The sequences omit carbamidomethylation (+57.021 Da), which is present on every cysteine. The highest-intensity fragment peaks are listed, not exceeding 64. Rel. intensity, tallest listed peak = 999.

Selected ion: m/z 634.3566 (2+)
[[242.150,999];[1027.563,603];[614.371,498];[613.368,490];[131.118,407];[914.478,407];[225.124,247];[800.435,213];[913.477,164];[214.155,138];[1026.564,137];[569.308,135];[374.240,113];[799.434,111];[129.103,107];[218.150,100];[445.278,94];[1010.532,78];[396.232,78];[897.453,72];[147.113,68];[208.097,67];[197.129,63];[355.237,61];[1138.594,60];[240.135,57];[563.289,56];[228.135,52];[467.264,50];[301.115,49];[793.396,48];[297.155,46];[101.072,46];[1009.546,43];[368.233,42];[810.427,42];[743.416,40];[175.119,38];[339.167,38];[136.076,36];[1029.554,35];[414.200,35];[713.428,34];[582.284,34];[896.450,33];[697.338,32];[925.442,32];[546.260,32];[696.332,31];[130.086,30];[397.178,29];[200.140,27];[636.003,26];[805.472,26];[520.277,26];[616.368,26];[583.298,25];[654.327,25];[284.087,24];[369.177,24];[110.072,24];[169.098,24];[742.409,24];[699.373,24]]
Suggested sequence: IQINGEPAAGVAK
P(correct): 0.50
Other possibilities: IQLNGEPAAGVAK, probability 0.50
Observed mass: 1266.699 Da
Ion assignments, assuming the first: b2 (242.150), y7 (613.368), b2-NH3 (225.124), y10 (913.477), a2 (214.155), y11 (1026.564), y4 (374.240), y9 (799.434), y1-H2O (129.103), y2 (218.150), y5 (445.278), y1 (147.113), b3 (355.237), internal-PAA (240.135), internal-IN (228.135), internal-PAAGVA (467.264), internal-NGE (301.115), internal-PAAG (297.155), Imm-Q (101.072), internal-INGE (414.200), y10-NH3 (896.450), y1-NH3 (130.086), y2-H2O (200.140), internal-EPAA (369.177), internal-PA (169.098), y8 (742.409)

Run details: Sample source (organism): Burkholderia sp. H5.7(2011). Sample details: strain: SRS-46; genome: SAMN08567954; material: cells; treatment: untreated (no uranium); dose: 0 µM uranium; time: 1 day; medium: 4 M medium with 0.04% yeast extract. enzyme=trypsin. Acquisition instrument: Q Exactive.